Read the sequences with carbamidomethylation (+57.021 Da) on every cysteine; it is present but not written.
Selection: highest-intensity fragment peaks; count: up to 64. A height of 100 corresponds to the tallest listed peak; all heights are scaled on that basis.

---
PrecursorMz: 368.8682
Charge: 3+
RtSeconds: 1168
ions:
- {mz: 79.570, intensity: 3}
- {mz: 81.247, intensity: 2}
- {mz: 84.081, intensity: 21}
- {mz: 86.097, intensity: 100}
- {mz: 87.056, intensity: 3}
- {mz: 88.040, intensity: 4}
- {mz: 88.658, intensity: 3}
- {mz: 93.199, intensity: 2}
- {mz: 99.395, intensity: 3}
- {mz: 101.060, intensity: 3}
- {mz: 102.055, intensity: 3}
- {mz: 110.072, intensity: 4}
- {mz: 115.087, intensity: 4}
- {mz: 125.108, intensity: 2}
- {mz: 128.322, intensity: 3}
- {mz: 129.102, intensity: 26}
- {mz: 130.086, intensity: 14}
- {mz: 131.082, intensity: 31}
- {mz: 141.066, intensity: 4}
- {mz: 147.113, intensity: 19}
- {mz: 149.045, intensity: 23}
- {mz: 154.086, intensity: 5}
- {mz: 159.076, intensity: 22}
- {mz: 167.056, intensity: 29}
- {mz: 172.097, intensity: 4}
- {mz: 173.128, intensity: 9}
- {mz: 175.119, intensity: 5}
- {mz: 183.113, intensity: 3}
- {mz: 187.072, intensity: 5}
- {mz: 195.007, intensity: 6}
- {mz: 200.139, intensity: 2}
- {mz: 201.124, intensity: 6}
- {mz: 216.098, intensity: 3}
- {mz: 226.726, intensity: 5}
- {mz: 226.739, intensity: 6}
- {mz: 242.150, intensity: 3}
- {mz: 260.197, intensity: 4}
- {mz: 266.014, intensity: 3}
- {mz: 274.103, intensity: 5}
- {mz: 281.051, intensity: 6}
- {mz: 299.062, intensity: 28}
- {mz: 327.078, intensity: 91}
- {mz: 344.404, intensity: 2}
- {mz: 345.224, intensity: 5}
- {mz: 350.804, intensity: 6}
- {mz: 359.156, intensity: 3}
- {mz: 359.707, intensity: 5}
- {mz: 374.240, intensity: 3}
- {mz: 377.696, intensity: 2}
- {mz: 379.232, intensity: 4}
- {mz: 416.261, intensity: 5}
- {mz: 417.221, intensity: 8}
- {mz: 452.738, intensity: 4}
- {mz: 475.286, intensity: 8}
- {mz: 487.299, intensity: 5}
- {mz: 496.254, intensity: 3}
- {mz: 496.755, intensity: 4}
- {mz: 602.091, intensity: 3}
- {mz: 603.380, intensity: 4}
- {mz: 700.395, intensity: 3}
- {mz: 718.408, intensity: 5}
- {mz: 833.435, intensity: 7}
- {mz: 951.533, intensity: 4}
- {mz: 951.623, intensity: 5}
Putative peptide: LSADDKTNIK [99%]
PTMs: none
Elemental formula: C46H81N13O18
Backbone bonds with an ion: 9 of 9
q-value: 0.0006
Specificity: one end was not made by the enzyme
Stretches of unproven order: none
Assignments:
Imm-L/I	86.097
y1-H2O	129.102
Imm-K-NH3	84.081
y1	147.113
y1-NH3	130.086
a2	173.128
y4	475.286
y7^2	417.221
y7	833.435
b2	201.124
SAD internal	274.103
y6^2	359.707
y6	718.408
Imm-D	88.040
y5	603.380
y2	260.197
y8^2	452.738
b2-H2O	183.113
DDK internal	359.156
y9^2	496.254
y6-H2O	700.395
Imm-N	87.056
y3	374.240

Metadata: Source organism: Rattus norvegicus. The study asks whether inhaled delta-9-tetrahydrocannabinol (THC) changes the protein cargo of extracellular vesicles circulating in rat cerebrospinal fluid. Male and female rats received acute (single 1 h session) or chronic (14 days) aerosolized THC or vehicle; CSF from 3 rats of the same sex and treatment was pooled per sample and EVs were analysed by label-free proteomics. CSF EVs isolated by size-exclusion columns, lysed in RIPA, chloroform/methanol precipitated, reduced, alkylated, trypsin digested, C18 desalted; nanoLC-MS/MS on Q Exactive HF-X with HCD, label-free quantitation, triplicate injections. The sample: strain: Wistar; material: cerebrospinal fluid extracellular vesicles; extract: size-exclusion EV isolation, RIPA lysis, tryptic digest. Proteolysis was carried out with trypsin. The instrument in this experiment was Q Exactive HF-X.